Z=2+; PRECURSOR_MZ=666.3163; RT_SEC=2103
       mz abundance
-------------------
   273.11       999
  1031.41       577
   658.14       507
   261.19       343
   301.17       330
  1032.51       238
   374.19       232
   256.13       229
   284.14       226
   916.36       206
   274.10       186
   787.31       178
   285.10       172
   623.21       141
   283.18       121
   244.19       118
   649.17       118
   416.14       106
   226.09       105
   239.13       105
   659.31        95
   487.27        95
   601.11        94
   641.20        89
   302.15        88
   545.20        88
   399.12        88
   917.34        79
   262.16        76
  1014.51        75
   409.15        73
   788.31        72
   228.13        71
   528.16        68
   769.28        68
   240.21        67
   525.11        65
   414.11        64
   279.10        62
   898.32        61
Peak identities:
y2 +NK 261.19
y3 +L 374.19
y4 +L 487.27
y5 +N 601.11
y6 +G 658.14
y7 +E 787.31
y8 +E 916.36
y9 +D 1031.41
b3 +NWD 416.14
b4 +E 545.20
y2-17 244.19
y6-17 641.20
y7-18 769.28
y8-18 898.32
y9-17 1014.51
b2-18 283.18
b2-17 284.14
b3-17 399.12
b4-17 528.16
a2 273.11
b2 or y5(2+) 301.17
y6 iso1 659.31
y7 iso1 788.31
y8 iso1 917.34
y9 iso1 1032.51
Hits:
  NWDEEGNLLNK (confidence 99%)
Modifications: none; Calculated mass: 1330.6153 Da; Precursor error: +2.0 ppm; Intensity explained: 76%; Bond coverage: 8 of 10; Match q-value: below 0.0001; Protein match: Immunity protein YwqK (ywqK, P96723); Position in protein: 118-128; Organism: Bacillus subtilis

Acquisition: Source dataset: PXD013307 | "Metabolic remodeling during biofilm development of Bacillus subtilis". Origin (species): Bacillus subtilis subsp. subtilis NCIB 3610 = ATCC 6051 = DSM 10. Experimental condition: strain: NCIB 3610; material: pellicle biofilm cells; time: 28 h. Protease for the digest: trypsin. Precursors were fragmented using HCD. Low-resolution MS/MS; allow 0.5 m/z on fragment masses.